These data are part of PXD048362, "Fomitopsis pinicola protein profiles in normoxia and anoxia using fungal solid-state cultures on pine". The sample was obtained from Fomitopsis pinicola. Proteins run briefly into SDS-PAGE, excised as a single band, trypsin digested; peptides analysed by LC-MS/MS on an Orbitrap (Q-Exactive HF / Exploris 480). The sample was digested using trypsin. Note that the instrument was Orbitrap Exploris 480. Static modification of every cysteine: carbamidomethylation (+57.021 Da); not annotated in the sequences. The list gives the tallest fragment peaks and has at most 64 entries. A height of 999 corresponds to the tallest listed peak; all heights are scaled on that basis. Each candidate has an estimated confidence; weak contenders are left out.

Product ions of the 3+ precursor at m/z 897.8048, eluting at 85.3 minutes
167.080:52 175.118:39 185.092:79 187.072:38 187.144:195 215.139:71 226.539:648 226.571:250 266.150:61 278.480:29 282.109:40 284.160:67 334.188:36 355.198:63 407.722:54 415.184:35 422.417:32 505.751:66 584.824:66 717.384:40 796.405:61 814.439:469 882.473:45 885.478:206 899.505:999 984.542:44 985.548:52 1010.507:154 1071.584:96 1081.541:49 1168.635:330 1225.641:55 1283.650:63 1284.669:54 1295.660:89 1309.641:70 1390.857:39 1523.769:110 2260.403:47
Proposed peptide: TLPVHLSFDVDALDPSVAPSTGTPVR 90%
Modified residues: none; Elemental formula: C120H191N31O39; Calculated mass: 2690.3915 Da; Protein match: Arginase (FOMPIDRAFT_1037049, S8FCM4); Residues the ladder does not order: T1-L2, P3-A12, S20-V25
Marked peaks: y1 175.118, y7 717.384, y8 814.439, y8++ 407.722, y9 885.478, y10 984.542, y11 1071.584, y12 1168.635, y12++ 584.824, y13 1283.650, b2 215.139, b12 1295.660, b14 1523.769, a2 187.144, internal-PSV-H2O 266.150, internal-PSV 284.160, internal-PVH 334.188, internal-PSVA 355.198, internal-DALD 415.184, y10 13C 985.548